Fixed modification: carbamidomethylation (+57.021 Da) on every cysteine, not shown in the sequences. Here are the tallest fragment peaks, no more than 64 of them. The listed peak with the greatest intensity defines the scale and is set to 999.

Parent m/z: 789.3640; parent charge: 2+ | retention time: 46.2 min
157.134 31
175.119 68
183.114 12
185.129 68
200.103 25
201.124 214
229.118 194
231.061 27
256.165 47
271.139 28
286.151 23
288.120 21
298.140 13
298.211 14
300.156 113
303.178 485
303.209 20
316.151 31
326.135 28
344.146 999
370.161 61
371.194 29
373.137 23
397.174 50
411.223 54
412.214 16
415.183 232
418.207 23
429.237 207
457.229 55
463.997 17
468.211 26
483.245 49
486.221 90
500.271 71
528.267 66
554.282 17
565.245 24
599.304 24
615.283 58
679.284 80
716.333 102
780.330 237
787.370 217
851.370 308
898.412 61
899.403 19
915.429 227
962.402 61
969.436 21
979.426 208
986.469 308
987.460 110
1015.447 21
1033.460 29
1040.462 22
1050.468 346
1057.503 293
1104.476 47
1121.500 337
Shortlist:
* LDDIAAQATNM[Oxidation]DQR: near certain, 99%
Modified residues: oxidation on M11
Elemental formula: C62H104N20O26S
Explained intensity: 89%
Bond coverage: 12 of 13
Protein: Mitochondrial chaperonin (HSP60, B5YLQ5)
Residues: 427-440
Marked peaks:
  175.119 y1 +R
  303.178 y2 +Q
  418.207 y3 +D
  565.245 y4 +M[Oxidation]
  679.284 y5 +N
  780.330 y6 +T
  851.370 y7 +A
  979.426 y8 +Q
  1050.468 y9 +A
  1121.500 y10 +A
  229.118 b2 +LD
  344.146 b3 +D
  457.229 b4 +I
  528.267 b5 +A
  599.304 b6 +A
  286.151 y2-NH3
  615.283 y5-CH4SO
  716.333 y6-CH4SO
  787.370 y7-CH4SO
  915.429 y8-CH4SO
  962.402 y8-NH3
  986.469 y9-CH4SO
  1057.503 y10-CH4SO
  1104.476 y10-NH3
  326.135 b3-H2O
  201.124 a2
  316.151 a3
  429.237 a4
  500.271 a5
  157.134 internal-IA-CO
  185.129 internal-IA
  200.103 internal-AQ
  231.061 internal-DD
  256.165 internal-IAA
  271.139 internal-AAQ
  300.156 internal-DIA
  371.194 internal-DIAA
  415.183 internal-DDIA

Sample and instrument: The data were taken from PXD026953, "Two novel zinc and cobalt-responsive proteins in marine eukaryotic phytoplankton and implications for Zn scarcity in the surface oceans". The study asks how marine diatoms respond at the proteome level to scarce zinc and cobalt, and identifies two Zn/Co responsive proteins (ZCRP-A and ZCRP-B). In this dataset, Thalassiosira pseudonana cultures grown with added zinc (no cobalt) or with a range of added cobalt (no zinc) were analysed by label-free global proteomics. The sample: organism: Thalassiosira pseudonana; strain: CCMP1335; material: whole cells; treatment: cobalt added (no zinc); time: log phase; medium: EDTA-buffered trace metal seawater medium. The digest was prepared with trypsin. Tandem mass spectra were obtained on Q Exactive.